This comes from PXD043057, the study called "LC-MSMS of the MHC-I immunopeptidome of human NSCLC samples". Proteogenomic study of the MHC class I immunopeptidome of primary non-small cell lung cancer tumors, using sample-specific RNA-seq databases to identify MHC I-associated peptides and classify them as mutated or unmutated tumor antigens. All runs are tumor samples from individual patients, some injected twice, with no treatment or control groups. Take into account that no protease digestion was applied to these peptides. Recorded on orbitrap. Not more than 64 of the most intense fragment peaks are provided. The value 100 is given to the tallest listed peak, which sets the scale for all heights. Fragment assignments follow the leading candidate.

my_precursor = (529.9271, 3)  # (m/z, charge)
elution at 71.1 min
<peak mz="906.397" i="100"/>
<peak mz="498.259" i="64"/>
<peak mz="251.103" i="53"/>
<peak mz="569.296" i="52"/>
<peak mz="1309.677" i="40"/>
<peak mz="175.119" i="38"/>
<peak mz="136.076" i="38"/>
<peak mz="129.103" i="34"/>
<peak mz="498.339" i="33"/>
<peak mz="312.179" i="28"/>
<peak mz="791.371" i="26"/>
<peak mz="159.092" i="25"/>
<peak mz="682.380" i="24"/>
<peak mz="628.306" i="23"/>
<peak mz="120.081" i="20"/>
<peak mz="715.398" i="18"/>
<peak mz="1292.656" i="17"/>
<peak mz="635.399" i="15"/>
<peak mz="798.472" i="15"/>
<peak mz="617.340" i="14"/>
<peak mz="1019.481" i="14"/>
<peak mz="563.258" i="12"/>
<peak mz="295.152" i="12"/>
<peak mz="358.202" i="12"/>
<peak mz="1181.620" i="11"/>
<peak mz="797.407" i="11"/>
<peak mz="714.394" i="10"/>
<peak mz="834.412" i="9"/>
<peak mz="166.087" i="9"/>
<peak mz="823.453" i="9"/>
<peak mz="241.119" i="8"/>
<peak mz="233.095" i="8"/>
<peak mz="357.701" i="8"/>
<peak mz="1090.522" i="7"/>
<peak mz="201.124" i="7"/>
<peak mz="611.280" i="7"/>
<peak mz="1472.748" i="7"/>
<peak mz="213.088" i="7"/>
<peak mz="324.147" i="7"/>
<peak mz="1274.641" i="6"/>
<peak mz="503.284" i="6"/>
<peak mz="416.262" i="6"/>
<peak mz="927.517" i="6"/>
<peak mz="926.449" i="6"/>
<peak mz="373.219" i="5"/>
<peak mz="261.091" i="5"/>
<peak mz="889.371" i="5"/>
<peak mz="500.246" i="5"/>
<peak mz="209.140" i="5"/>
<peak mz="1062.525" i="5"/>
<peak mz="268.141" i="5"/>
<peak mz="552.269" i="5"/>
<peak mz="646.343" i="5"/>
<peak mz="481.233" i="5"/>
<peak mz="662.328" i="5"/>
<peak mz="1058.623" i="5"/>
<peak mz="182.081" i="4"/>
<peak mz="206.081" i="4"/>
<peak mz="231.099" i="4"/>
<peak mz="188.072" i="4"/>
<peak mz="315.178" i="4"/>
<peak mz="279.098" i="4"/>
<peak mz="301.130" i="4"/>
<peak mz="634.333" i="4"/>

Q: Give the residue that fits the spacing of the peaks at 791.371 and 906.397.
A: Subtraction gives 115.026, which matches the residue mass of aspartate (D) (115.027).

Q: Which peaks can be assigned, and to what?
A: y1 (175.119); y2 (312.179); y3 (498.259); y4 (569.296); y5 (682.380); y6 (797.407); y7 (926.449); y9 (1181.620); y10 (1309.677); y11 (1472.748); b2 (279.098); b4 (563.258); b5 (662.328); b6 (791.371); b7 (906.397); b8 (1019.481); b9 (1090.522); y2-NH3 (295.152); y3-NH3 (481.233); y3-NH3^2 (241.119); y4-NH3 (552.269); y10-NH3 (1292.656); y10-H2O^2 (646.343); b2-H2O (261.091); b7-NH3 (889.371); a2 (251.103); a5 (634.333); a9 (1062.525); int. WH (324.147); int. RVED (500.246); imm(Y) (136.076); imm(W) (159.092)

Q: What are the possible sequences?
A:
1) DYQRVEDLAWHR	99%